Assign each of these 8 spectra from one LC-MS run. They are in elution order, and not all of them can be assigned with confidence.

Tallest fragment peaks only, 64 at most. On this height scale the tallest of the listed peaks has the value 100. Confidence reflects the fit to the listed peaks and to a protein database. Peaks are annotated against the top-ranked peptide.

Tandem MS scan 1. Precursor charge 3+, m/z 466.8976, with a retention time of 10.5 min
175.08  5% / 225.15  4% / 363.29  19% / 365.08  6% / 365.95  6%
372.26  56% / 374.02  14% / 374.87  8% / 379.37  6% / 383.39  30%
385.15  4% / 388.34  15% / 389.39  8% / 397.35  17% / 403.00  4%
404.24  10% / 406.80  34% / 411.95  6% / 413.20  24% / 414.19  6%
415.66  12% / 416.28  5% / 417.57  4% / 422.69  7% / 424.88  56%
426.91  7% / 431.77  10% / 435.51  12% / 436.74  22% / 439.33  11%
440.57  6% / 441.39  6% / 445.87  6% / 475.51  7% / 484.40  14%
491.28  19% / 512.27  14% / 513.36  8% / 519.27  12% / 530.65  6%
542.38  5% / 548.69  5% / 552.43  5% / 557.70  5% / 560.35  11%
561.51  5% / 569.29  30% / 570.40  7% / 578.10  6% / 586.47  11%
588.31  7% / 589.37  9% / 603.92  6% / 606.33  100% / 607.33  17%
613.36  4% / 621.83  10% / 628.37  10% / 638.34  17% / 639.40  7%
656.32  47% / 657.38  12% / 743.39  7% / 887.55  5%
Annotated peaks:
175.08  y1+
372.26  y6++ or y11+++
388.34  b9-H2O++
397.35  b9++
406.80  y7-H2O++
413.20  b5+
415.66  y7++
431.77  b10-H2O++
484.40  b11++
512.27  b6+
519.27  y4+
557.70  y11++
569.29  b7+
570.40  b7+ isotope
586.47  y12++
588.31  y5-H2O+
606.33  y5+
607.33  y5+ isotope
621.83  y13++
638.34  b8-H2O+
639.40  b8-H2O+ isotope
656.32  b8+
657.38  b8+ isotope
743.39  y6+
Hits:
1. RAGAGVGSHSST[+27.9949]QR	0.40
2. RAGAGVGSHSS[+27.9949]TQR	0.35
3. RAGAGVGSHS[+27.9949]STQR	0.15
The peaks do not settle the modification site.
Measured neutral mass: 1397.671 Da

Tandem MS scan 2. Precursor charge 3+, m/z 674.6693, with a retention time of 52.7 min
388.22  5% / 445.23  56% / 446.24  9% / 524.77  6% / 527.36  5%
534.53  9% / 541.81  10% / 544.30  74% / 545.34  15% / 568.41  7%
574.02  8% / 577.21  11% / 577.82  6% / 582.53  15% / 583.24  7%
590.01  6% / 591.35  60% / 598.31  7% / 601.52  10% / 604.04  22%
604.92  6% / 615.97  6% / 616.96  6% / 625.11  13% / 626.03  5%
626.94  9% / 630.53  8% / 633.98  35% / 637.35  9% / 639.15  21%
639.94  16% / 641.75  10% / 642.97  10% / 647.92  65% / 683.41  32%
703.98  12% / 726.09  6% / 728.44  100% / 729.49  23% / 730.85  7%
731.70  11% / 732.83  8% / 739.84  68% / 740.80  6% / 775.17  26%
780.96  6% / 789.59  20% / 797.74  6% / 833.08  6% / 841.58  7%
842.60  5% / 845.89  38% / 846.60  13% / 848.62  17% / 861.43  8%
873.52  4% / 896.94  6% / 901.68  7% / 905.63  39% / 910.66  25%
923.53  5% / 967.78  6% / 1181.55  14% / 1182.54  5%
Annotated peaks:
388.22  y3+
445.23  y4+
446.24  y4+ isotope
534.53  b10++
544.30  y5+
582.53  y11++ or b11-H2O++
591.35  b11++
598.31  b6-H2O+
630.53  y12-H2O++
647.92  b12++
683.41  b13++
703.98  y13++
728.44  y7+
729.49  y7+ isotope
739.84  b14++ or y14++
775.17  y15++
789.59  b15++
841.58  y8+
848.62  y16++
905.63  y17++
1181.55  b11+
1182.54  b11+ isotope
Hits:
1. VLNM[+15.9949]AAENDANIAIVGNVR and a sodium ion in place of a proton (+21.982 Da), position not fixed by the fragments	0.90
Measured neutral mass: 2020.986 Da

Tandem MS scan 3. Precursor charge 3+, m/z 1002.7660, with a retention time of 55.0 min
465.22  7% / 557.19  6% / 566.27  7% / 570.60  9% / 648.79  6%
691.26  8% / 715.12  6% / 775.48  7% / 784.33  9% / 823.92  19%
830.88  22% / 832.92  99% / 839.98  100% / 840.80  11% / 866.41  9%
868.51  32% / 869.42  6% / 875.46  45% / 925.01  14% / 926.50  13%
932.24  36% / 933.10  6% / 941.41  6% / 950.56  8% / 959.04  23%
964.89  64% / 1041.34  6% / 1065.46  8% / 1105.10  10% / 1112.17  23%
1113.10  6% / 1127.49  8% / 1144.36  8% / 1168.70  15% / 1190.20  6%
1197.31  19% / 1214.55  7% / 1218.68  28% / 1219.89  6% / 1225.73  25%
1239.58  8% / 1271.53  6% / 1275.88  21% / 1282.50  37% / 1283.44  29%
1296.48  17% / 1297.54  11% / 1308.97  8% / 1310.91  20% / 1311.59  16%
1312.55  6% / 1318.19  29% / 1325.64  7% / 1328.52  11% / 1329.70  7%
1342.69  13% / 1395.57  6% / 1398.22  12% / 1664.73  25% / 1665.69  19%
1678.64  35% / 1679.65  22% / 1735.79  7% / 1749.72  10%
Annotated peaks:
465.22  y5+
557.19  b5+
566.27  y6+
784.33  b8+
830.88  y16-H2O++
839.98  y16++
866.41  y17-H2O++
875.46  y17++
926.50  b9-H2O+ or y27-H2O+++
932.24  y18++
950.56  y9+
964.89  y28+++
1065.46  y10+
1112.17  y21++
1127.49  b11-NH3+
1144.36  b11+
1168.70  y22++
1197.31  y23++
1225.73  y24++
1239.58  y11+
1271.53  b24++
1282.50  y25++
1296.48  y12+
1297.54  y12+ isotope
1311.59  b13-NH3+
1312.55  b13-NH3+ isotope
1318.19  y26++
1328.52  b13+
1329.70  b13+ isotope
1395.57  y13+
1398.22  y27++
1678.64  y16+
1679.65  y16+ isotope
1749.72  y17+
Hits:
1. NPC[+57.0215]ANGGLC[+57.0215]TVLAPGEVGC[+71.0371]DC[+57.0215]SHTGFGGK	0.75
2. something else	0.25
Measured neutral mass: 3005.276 Da

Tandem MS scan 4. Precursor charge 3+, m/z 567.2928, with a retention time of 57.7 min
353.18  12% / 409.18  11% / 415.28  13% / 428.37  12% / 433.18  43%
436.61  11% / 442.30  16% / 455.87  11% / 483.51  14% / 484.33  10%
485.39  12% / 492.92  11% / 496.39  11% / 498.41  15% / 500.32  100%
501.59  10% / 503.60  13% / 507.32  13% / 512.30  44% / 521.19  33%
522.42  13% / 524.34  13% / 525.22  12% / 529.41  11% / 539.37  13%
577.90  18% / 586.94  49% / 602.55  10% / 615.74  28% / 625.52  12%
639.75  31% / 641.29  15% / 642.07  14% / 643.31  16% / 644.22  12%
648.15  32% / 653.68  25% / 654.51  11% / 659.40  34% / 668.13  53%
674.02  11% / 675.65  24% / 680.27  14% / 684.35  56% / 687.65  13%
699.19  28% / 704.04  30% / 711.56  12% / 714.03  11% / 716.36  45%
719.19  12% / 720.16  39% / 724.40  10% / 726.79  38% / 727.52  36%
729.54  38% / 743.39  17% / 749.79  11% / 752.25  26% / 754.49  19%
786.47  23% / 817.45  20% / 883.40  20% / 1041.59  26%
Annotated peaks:
409.18  y7++
433.18  y3+
442.30  b7++
492.92  b8++
512.30  b9-H2O++
521.19  b9++
577.90  b10++
641.29  b5+
659.40  y5+
716.36  y6+
729.54  y12++
754.49  b13-H2O++ or b6+
817.45  y7+
883.40  b7+
1041.59  b9+ or y9-H2O+
Hits:
1. LEFHNIETGIIT[+27.9949]ER	0.85
2. something else	0.15
Matched intensity: 28%; Measured neutral mass: 1698.857 Da

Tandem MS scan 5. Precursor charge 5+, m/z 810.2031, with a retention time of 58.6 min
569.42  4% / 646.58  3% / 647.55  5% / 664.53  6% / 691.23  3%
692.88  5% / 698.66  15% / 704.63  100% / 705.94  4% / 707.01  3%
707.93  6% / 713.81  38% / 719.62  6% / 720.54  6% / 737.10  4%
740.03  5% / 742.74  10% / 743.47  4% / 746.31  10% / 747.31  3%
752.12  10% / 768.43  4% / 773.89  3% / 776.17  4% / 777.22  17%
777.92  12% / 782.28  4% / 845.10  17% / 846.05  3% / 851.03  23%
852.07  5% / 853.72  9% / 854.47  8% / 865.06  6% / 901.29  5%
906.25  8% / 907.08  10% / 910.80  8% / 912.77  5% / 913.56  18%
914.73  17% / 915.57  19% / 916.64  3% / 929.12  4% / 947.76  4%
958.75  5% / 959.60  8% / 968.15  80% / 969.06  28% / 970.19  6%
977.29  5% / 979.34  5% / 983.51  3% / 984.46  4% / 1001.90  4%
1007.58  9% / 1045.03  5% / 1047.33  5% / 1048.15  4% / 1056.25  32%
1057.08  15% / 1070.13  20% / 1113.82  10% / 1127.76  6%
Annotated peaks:
704.63  y18+++
742.74  y19+++ or b7+
746.31  b13++
851.03  y14++
907.08  y23+++
913.56  y8+
968.15  b17++
1007.58  y17++ or b18-H2O++
1056.25  y18++
1113.82  y19++
Hits:
1. LKANDSLKLSQEYESIDPGQQFTWEHSNLEANKPK picked at isotope +2	0.85
2. something else	0.15
Matched intensity: 42%; Measured neutral mass: 4045.979 Da (M+2 peak)

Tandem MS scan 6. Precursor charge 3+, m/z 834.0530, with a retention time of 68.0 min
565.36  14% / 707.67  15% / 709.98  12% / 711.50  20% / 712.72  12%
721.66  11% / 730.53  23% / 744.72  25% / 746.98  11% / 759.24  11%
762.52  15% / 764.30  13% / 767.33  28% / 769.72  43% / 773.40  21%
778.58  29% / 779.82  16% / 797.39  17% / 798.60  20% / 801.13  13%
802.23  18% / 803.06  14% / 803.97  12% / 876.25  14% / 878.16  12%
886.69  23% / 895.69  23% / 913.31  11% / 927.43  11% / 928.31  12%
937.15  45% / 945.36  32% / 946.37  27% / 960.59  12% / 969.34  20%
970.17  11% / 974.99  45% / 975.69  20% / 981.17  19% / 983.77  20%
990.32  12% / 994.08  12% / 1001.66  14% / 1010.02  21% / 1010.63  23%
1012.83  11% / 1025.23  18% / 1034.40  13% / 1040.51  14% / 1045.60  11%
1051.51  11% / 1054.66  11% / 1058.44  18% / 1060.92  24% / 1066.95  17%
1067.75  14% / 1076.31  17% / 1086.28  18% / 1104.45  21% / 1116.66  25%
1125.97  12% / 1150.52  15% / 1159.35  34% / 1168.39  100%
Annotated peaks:
778.58  b15++
797.39  b8+
895.69  b17++
937.15  b18-H2O++
945.36  y8+
1058.44  y9+
1159.35  y10+
1168.39  b22++
Hits:
1. SYVN[+0.9840]GGFAVDKSDTISFTQTSQF	0.80
2. something else	0.20
Measured neutral mass: 2499.137 Da

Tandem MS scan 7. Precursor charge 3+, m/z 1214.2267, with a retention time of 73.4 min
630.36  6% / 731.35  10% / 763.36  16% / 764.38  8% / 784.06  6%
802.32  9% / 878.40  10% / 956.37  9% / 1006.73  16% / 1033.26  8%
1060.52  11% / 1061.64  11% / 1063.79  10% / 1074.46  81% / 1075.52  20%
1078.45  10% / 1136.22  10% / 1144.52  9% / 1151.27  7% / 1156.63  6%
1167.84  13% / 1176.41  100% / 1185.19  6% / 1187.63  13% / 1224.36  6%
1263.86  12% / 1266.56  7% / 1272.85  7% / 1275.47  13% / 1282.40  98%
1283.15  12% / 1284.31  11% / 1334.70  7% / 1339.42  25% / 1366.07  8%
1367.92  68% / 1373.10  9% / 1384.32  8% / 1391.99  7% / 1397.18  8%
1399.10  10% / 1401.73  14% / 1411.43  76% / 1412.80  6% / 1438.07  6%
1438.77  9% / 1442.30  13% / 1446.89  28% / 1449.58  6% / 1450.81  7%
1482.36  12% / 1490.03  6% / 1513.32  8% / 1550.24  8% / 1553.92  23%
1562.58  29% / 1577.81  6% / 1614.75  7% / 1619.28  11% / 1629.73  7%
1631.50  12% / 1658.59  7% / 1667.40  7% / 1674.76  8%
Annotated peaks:
731.35  b7-H2O+
763.36  y7+
764.38  y7+ isotope
802.32  b8-H2O+
878.40  y8+
956.37  y16++
1006.73  y17++
1060.52  b11-H2O+
1074.46  y10+
1075.52  y10+ isotope
1078.45  b11+
1176.41  y20++
1187.63  y11+
1282.40  y22++
1334.70  y12+
1339.42  y23++
1367.92  y24++
1373.10  b25-H2O++
1411.43  y25++
1446.89  y26++
1449.58  y13+
1482.36  y27++
1562.58  y28++
1577.81  y14+
1629.73  b16+
Hits:
1. TATMLC[+57.0215]AASGNPDPEITWFKDFLPVDTSNNN[+0.9840]GR	0.65
2. TATMLC[+57.0215]AASGNPDPEITWFKDFLPVDTSNN[+0.9840]NGR	0.15
3. TATMLC[+57.0215]AASGNPDPEITWFKDFLPVDTSN[+0.9840]NNGR	0.15
The peaks do not settle the modification site.
Measured neutral mass: 3639.658 Da

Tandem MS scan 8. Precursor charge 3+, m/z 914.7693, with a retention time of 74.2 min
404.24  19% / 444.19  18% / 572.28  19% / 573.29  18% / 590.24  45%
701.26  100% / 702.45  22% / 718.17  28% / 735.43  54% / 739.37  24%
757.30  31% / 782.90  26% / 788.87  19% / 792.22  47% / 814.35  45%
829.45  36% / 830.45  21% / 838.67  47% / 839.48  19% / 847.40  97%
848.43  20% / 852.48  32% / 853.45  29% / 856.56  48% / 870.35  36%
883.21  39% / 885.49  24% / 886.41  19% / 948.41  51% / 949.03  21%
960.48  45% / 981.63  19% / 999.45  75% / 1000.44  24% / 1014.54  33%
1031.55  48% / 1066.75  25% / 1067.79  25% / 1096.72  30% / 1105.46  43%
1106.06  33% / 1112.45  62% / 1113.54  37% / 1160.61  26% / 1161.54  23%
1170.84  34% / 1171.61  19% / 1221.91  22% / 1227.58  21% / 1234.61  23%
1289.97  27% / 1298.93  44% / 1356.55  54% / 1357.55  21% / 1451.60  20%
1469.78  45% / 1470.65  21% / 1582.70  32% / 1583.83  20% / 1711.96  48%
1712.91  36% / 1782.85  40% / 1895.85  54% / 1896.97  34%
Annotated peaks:
404.24  y3+
572.28  y5-H2O+
590.24  y5+
735.43  b12++
739.37  b6-H2O+
757.30  b6+
782.90  b13-H2O++
792.22  b13++
847.40  y7+
848.43  y7+ isotope
856.56  b14++
870.35  b7+
883.21  b15-H2O++
948.41  b16++
960.48  y8+
999.45  b8+
1000.44  b8+ isotope
1031.55  y9+
1096.72  b19-H2O++
1105.46  b19++
1112.45  b9+
1113.54  b9+ isotope
1160.61  y10+
1161.54  y10+ isotope
1221.91  y21++
1227.58  b10+
1234.61  b21++
1289.97  b22-H2O++ or b22-NH3++
1298.93  b22++
1356.55  b11+
1357.55  b11+ isotope
1451.60  b12-H2O+
1469.78  b12+
1470.65  b12+ isotope
1582.70  b13+
1583.83  b13+ isotope
1711.96  b14+
1712.91  b14+ isotope
1782.85  b15+
1895.85  b16+
1896.97  b16+ isotope
Hits:
1. WNTPEELELDELLEAIEQGEEKQ	0.99
Matched intensity: 69%; Protein's organism: Mus musculus; Measured neutral mass: 2741.286 Da

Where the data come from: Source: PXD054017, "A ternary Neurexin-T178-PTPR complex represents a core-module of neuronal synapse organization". The study's record names Mus musculus and Rattus norvegicus. Experimental condition: material: brain membrane fraction; treatment: affinity purification with anti-NRX1-3; method: Orbitrap Elite, CID top10. The proteins were cleaved with trypsin. Precursor fragmentation: CID. The fragment scans are low resolution (about ±0.5 m/z).